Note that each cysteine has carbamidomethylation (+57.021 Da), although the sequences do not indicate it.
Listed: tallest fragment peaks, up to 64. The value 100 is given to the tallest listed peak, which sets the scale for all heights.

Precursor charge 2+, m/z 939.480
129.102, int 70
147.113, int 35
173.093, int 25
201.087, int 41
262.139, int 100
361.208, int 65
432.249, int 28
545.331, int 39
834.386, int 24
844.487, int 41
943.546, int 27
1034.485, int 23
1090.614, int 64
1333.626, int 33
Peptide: AEATDGDKFVALDLAVDK - 99%
Modified residues: none
Elemental formula: C82H132N20O30
Theoretical neutral mass: 1876.9418 Da
Intensity explained: 89%
Backbone bonds with an ion: 9 of 17
Marked peaks:
147.113  y1
262.139  y2
361.208  y3
432.249  y4
545.331  y5
943.546  y9
1090.614  y10
201.087  b2
1034.485  b10
1333.626  b13
129.102  y1-H2O
173.093  a2

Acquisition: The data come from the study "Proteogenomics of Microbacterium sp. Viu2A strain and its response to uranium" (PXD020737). Species of origin: Microbacterium sp. Conditions of this sample: strain: Viu2A. The digest was prepared with trypsin. Measured on Q Exactive HF.